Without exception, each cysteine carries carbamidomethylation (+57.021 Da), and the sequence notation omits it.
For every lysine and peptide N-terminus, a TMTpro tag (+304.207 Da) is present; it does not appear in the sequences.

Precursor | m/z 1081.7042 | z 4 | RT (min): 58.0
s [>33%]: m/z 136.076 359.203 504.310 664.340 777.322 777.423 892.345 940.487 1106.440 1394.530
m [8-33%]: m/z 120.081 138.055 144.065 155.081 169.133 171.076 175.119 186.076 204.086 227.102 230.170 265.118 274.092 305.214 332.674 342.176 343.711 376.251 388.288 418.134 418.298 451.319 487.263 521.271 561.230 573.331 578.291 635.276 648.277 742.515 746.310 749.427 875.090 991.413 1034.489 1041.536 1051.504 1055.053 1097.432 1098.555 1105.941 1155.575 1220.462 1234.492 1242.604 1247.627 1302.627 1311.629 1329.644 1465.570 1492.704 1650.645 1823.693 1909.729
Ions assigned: imm(F) 120.081, imm(Y) 136.076, int PG 155.081, y1 175.119, int Q[Deamidated]P 227.102, int YT 265.118, cleaved tag 305.214, y3-NH3 342.176, y3 359.203, b1 376.251, b2 504.310, int PGFSGD 561.230, y5 648.277, b3 664.340, a4 749.427, y6 777.322, b4 777.423, y7 892.345, b5 940.487, y8 991.413, b6 1041.536, y20-NH3^2 1097.432, b7 1098.555, y20^2 1105.941, y9 1106.440, b8 1155.575, y10 1234.492, b9 1242.604, b10-H2O 1311.629, b10 1329.644, y11 1394.530, y12 1465.570, b11 1492.704, y14 1650.645, y17 1909.729
Best candidate: AQCIYTGGSSYTCSCLPGFSGDGQACQDVDECQ[Deamidated]PSR 0.98
Molecular formula: C169[13C]7H268N48[15N]2O67S5 | Share of listed intensity explained: 71% | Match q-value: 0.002 | Protein: Nidogen-1 (NID1, P14543) | Taxon: Homo sapiens | Residues whose order the peaks leave open: T12-L16, P17-F19, S20-D22, G23-Q24, C32-Q33, P34-S35

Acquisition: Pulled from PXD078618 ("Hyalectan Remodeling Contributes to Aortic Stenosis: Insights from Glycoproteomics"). Source organism: Homo sapiens. Experimental condition: material: aortic valve leaflet; extract: guanidine HCl extract, glycopeptide enriched (HILIC-Z); multiplexed groups: control valve, noncalcified and calcified regions of diseased valve, pooled reference. The proteins were cleaved with trypsin. Recorded with HCD fragmentation (instrument: Orbitrap Ascend).